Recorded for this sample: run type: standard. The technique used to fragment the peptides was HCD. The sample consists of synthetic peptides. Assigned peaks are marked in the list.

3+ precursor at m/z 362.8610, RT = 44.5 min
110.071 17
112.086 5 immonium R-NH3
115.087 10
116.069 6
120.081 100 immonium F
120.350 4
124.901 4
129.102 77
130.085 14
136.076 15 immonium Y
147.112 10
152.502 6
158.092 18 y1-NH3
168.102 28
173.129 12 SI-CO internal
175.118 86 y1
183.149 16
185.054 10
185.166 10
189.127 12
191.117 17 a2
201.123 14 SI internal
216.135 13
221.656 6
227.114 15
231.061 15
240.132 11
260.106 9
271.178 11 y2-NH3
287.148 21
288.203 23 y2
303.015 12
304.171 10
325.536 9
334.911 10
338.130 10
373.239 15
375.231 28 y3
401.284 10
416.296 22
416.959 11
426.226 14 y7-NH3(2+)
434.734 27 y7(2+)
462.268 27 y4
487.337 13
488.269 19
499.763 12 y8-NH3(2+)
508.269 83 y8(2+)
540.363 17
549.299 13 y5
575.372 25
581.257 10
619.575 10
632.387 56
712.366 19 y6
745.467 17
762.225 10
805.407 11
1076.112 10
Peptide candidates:
* AFRYSSSIR [0.99]
Modifications: none; Monoisotopic mass: 1085.5618 Da; Explained intensity: 46%; Bond coverage: 8 of 8